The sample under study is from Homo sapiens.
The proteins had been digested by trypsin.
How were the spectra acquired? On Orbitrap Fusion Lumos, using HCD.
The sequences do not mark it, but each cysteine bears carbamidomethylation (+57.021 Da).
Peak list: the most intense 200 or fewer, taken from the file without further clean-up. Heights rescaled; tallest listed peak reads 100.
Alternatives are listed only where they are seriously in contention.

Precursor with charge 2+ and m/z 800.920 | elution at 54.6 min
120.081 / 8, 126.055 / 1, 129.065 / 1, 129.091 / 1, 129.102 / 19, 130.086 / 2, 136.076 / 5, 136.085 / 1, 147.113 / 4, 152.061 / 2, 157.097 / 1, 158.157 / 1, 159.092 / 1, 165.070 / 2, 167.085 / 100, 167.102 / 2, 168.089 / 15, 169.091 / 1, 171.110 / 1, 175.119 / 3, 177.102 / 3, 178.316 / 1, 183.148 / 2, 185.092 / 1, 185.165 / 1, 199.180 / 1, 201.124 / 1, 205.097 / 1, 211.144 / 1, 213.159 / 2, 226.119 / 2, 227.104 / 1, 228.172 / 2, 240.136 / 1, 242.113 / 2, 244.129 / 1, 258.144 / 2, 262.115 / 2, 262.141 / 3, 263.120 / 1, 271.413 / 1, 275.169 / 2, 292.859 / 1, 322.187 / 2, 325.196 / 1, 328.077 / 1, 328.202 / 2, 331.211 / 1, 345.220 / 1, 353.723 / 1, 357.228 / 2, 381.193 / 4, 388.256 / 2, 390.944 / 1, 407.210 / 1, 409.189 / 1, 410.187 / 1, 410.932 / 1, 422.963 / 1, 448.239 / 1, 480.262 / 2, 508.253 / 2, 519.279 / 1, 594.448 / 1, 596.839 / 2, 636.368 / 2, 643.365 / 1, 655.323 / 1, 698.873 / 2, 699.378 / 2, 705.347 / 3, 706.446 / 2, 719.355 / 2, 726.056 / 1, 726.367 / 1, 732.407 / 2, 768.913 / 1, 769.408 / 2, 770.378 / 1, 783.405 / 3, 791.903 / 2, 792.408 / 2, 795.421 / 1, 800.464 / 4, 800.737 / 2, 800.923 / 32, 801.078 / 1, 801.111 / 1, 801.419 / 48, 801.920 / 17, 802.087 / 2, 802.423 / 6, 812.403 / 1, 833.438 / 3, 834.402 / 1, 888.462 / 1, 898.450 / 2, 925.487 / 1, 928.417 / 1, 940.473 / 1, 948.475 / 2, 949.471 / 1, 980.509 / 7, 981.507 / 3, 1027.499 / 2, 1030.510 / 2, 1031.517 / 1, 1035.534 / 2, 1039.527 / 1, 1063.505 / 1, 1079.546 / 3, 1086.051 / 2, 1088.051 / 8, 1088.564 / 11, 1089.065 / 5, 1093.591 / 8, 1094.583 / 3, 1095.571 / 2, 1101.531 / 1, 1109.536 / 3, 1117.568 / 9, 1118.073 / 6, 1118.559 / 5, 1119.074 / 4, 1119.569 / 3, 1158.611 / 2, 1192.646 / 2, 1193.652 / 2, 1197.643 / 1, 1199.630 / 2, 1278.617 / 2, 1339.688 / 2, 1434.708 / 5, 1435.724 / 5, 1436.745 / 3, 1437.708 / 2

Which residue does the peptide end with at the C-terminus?
K, lysine.

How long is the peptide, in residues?
15 residues in total.

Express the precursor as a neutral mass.
Neutral mass = 2 × (m/z − 1.00728) = 1599.825 Da.

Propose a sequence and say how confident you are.
#1 GFGFVLFKDAASVDK: very high

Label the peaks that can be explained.
precursor²⁺ M+1 801.419
precursor²⁺ 800.923
y1-H2O 129.102
precursor²⁺ M+2 801.920
y10 1093.591
immonium F 120.081
y9 980.509
precursor²⁺ M+3 802.423
y1 147.113
a4 381.193
y8 833.438
y9 M+1 981.507
y2 262.141
b14-H2O 1436.745
y7 705.347
a2 177.102
y1-NH3 130.086
y11 M+1 1193.652
b3 262.115
y11 1192.646
precursor-NH3²⁺ 792.408
a5 480.262
b5 508.253
internal ASV 258.144
precursor-H2O²⁺ 791.903
y13²⁺ M+1 699.378
y13²⁺ 698.873
b14-NH3 1437.708
y11²⁺ 596.839
b13 1339.688
b14-NH3²⁺ 719.355
y4 448.239
b4 409.189
y5 519.279
b2 205.097
y2-H2O 244.129
internal ASV-H2O 240.136